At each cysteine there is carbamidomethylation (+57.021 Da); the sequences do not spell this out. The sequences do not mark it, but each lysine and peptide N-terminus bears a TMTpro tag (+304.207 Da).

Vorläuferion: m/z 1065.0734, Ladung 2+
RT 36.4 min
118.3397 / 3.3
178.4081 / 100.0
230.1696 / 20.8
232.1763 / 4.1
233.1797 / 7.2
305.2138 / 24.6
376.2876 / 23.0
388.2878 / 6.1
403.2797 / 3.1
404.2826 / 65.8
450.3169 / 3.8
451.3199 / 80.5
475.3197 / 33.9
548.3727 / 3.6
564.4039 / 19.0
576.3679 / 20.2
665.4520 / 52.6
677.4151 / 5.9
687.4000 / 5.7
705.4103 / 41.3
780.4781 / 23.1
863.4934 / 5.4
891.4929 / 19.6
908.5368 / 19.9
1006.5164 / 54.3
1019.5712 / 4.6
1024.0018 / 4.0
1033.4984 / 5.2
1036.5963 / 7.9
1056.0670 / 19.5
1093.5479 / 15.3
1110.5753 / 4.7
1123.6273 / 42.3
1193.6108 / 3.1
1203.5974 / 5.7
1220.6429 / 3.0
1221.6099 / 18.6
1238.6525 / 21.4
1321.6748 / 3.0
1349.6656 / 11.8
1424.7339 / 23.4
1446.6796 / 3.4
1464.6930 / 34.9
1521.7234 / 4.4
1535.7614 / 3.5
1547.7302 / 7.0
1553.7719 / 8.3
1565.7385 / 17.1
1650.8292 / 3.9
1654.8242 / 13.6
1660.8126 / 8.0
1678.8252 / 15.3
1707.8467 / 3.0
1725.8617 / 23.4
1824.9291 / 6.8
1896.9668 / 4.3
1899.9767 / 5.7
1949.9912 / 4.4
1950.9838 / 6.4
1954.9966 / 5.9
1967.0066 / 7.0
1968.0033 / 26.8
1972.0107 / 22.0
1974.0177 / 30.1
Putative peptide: VATEWDSQQDTIK [0.99]
Modified residues: only the fixed ones | Formula: C81[13C]14H151N19[15N]4O31 | Calculated mass: 2128.1297 Da | Precursor error: +1.2 ppm | Explained intensity: 74% | Backbone bonds with an ion: 12 of 12 | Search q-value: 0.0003 | Protein: ATP synthase mitochondrial F1 complex assembly factor 2 (ATPAF2, Q8N5M1) | Protein's organism: Homo sapiens | Observed mass: 2128.132 Da | Peptide ends: one end was not made by the enzyme | Order not fixed by the main ion series: none
Peak annotations: {"y(1)+": 451.32, "b(1)+": 404.28, "b(6)+": 1006.52, "y(3)+": 665.45, "y(7)+": 1123.63, "b(4)+": 705.41, "b(10)+": 1464.69, "b(2)+": 475.32, "cleaved tag": 305.21, "y(9)+": 1424.73, "y(12)+": 1725.86, "y(4)+": 780.48, "a(1)+": 376.29, "y(8)+": 1238.65, "b(3)+": 576.37, "y(5)+": 908.54, "b(5)+": 891.49, "precursor-H2O++": 1056.07, "y(2)+": 564.40, "b(8)+": 1221.61, "b(11)+": 1565.74, "b(7)+": 1093.55, "b(12)+": 1678.83, "y(11)+": 1654.82, "b(9)+": 1349.67, "y(10)+": 1553.77, "b(12)-H2O+": 1660.81, "y(6)+": 1036.60, "b(11)-H2O+": 1547.73, "a(4)+": 677.42, "b(4)-H2O+": 687.40, "b(8)-H2O+": 1203.60, "a(5)+": 863.49, "y(6)-NH3+": 1019.57, "a(12)+": 1650.83, "a(3)+": 548.37, "y(10)-H2O+": 1535.76, "b(10)-H2O+": 1446.68, "a(8)+": 1193.61, "y(8)-H2O+": 1220.64, "y(12)-H2O+": 1707.85, "a(9)+": 1321.67}

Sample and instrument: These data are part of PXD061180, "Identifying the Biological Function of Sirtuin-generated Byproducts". Species sampled: Homo sapiens. Experimental condition: strain: HCT116; material: cell lysate; extract: soluble fraction after 48-58 °C heat gradient; multiplexed treatments: water control, O-acetyl-ADP-ribose, ADP-ribose, nicotinamide, NAD, AMP (1 mM each). The protein sample was treated with trypsin for digestion. MS2 spectra: HCD, acquired on Orbitrap Fusion Lumos.